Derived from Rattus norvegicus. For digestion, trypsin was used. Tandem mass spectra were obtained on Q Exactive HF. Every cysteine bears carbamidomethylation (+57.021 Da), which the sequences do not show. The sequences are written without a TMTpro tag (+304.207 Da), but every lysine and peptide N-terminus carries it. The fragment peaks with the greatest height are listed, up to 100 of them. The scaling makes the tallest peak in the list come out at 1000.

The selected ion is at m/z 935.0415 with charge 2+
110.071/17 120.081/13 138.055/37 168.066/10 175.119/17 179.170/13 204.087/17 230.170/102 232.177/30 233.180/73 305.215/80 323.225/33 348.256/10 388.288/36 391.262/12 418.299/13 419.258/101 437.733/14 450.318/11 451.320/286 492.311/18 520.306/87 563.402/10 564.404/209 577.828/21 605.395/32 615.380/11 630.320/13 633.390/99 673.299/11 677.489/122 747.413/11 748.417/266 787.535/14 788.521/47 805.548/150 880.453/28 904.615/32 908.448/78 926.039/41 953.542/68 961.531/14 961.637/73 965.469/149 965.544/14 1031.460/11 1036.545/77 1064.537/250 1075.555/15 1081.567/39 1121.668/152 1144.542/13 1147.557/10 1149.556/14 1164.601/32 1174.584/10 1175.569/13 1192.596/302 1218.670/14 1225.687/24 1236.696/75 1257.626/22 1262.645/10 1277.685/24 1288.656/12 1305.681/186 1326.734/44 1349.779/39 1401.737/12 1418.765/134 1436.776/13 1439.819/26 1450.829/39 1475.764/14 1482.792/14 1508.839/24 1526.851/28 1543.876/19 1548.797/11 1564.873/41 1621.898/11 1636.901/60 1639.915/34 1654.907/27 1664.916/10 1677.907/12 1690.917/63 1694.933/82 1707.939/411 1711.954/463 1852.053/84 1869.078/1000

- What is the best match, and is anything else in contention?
  1) NTLDCGVQILK, probability 0.99

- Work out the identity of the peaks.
  tag ion = 305.22, a1 = 391.26, b1 = 419.26, y1 = 451.32, a2 = 492.31, b2 = 520.31, y2 = 564.40, a3 = 605.40, b3-H2O = 615.38, b3 = 633.39, y3 = 677.49, b4 = 748.42, y4-H2O = 787.54, y4-NH3 = 788.52, y4 = 805.55, a5 = 880.45, y5 = 904.62, b5 = 908.45, p-H2O^2 = 926.04, y6 = 961.64, b6 = 965.47, a7 = 1036.55, b7 = 1064.54, y7 = 1121.67, a8 = 1164.60, b8-H2O = 1174.58, b8-NH3 = 1175.57, b8 = 1192.60, y8 = 1236.70, a9 = 1277.69, b9-NH3 = 1288.66, b9 = 1305.68, y9 = 1349.78, b10-NH3 = 1401.74, b10 = 1418.77, y10 = 1450.83, p = 1869.08

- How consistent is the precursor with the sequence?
  theoretical_mz=935.0416; error=-0.1 ppm.